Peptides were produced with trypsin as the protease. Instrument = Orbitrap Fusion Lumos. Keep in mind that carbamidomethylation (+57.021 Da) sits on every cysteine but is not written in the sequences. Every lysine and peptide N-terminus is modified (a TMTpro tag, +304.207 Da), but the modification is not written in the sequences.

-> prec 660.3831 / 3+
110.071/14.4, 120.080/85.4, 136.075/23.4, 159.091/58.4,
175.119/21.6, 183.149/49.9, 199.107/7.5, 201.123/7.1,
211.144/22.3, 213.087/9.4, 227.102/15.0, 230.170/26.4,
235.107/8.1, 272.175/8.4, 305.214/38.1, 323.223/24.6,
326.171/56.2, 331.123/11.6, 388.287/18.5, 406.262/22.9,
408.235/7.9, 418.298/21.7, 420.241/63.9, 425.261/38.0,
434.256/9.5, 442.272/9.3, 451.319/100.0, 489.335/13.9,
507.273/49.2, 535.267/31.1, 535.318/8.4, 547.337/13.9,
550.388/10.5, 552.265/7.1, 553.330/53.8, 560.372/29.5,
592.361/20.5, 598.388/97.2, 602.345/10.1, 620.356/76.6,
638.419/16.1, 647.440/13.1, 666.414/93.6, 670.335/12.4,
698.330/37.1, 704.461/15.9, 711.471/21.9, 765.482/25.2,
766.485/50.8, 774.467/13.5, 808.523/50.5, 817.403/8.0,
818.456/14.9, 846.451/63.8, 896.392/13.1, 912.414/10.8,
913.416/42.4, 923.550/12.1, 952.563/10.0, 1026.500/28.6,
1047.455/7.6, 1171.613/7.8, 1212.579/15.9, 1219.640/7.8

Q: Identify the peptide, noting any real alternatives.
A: N[+0.9840]SIPEPIDPLFK [99%]

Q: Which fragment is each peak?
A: imm. F 120.080, intact tag 305.214, PID internal 326.171, b1 420.241, y1 451.319, b2 507.273, PEPID internal 552.265, a3 592.361, y2 598.388, b3-H2O 602.345, b3 620.356, y3 711.471, y4 808.523, a5 818.456, b5 846.451, y5 923.550, b8 1171.613